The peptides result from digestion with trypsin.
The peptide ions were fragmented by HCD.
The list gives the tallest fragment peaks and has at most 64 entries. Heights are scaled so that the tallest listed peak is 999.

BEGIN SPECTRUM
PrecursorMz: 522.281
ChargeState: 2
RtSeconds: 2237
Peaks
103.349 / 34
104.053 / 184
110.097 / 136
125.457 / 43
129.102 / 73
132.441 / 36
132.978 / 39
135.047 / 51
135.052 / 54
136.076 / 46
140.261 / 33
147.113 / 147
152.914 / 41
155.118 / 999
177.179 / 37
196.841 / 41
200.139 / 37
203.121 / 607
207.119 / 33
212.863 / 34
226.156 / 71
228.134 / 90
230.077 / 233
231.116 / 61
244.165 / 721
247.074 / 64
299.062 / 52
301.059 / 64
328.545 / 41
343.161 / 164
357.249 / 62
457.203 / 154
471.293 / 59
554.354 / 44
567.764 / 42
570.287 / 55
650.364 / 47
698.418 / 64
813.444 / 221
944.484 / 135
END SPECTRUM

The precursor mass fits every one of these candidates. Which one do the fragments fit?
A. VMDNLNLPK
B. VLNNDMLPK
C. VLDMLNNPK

A, peptide VMDNLNLPK. Per candidate, the matched b and y ions number 8 for A, 4 for B and 3 for C.

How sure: confident
Peak identities:
104.053 imm M
129.102 y1-H2O
147.113 y1
200.139 internal NL-CO
203.121 a2
226.156 y2-H2O
228.134 internal NL
230.077 internal DN
231.116 b2
244.165 y2
247.074 internal MD
343.161 internal DNL
357.249 y3
457.203 internal DNLN
471.293 y4
698.418 y6
813.444 y7
944.484 y8